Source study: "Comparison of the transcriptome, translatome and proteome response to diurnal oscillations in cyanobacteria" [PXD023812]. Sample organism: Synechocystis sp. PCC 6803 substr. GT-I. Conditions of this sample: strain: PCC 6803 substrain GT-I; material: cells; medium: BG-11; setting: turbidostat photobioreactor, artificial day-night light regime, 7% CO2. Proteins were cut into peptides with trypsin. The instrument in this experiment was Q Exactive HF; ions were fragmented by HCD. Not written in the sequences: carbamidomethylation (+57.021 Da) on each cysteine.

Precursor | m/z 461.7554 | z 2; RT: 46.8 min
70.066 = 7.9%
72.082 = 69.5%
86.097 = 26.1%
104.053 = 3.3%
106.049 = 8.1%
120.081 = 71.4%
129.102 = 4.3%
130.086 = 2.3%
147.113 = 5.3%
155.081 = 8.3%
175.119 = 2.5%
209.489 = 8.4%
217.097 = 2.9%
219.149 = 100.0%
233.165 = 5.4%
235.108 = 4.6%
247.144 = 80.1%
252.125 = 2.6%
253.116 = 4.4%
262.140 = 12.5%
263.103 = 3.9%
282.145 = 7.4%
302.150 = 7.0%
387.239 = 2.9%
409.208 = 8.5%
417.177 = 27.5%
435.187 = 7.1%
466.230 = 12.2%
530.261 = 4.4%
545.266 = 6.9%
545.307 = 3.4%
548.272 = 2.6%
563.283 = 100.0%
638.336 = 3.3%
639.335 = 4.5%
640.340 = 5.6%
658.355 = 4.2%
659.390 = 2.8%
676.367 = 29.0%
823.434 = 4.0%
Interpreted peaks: 147.113: y1, 262.140: y2, 409.208: y3, 466.230: y4, 563.283: y5, 282.145: y5^2, 676.367: y6, 823.434: y7, 247.144: b2, 129.102: y1-H2O, 130.086: y1-NH3, 545.266: y5-H2O, 658.355: y6-H2O, 219.149: a2, 155.081: internal PG, 235.108: internal FD-CO, 263.103: internal FD, 302.150: internal PGF, 417.177: internal PGFD, 70.066: imm(P), 72.082: imm(V), 86.097: imm(L/I), 120.081: imm(F)
Candidate: VFLPGFDK (firm, 99%)
PTMs: none | Chemical formula: C46H67N9O11 | Calculated mass: 921.4960 Da | Intensity explained: 89% | Backbone bonds with an ion: 7 of 7 | Protein's organism: Synechocystis sp. | Observed mass: 921.496 Da | Residues the ladder does not order: none